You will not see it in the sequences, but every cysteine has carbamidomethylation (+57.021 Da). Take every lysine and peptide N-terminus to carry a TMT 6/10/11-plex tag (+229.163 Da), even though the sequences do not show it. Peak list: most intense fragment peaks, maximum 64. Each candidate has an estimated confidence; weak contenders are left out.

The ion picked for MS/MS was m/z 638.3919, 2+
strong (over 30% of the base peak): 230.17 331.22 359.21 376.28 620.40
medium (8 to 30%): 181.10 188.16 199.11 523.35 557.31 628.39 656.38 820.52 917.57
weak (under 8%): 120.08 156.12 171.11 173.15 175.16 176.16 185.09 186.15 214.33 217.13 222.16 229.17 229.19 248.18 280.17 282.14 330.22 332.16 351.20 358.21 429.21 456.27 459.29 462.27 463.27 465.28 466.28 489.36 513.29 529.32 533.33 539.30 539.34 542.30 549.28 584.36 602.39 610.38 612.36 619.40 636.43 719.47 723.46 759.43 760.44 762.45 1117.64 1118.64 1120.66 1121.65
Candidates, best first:
- EPTVPFK: 99%
Modified residues: only the fixed ones; Monoisotopic mass: 1274.7640 Da; Error: +4.1 ppm; Backbone bonds with an ion: 6 of 6; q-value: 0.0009; Protein: Obscurin (Obscn, A2AAJ9); Organism: Mus musculus; Neutral mass: 1274.769 Da
What each peak is: 230.17 is tag ion, 620.40 is y3+, 359.21 is b1+, 331.22 is a1+, 376.28 is y1+, 917.57 is y6+, 628.39 is a4+, 557.31 is b3+, 656.38 is b4+, 181.10 is PT-H2O internal, 820.52 is y5+, 199.11 is PT internal, 523.35 is y2+, 719.47 is y4+, 456.27 is b2+, 529.32 is a3+, 539.30 is b3-H2O+, 171.11 is PT-CO internal, 459.29 is y6++, 542.30 is PTVPF internal, 120.08 is imm(F), 602.39 is y3-H2O+

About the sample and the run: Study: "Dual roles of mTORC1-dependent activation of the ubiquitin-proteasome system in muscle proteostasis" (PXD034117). Sampled organism(s): Mus musculus. The sample: material: skeletal muscle. Peptides were generated by digestion with trypsin. Data acquired on Q Exactive HF.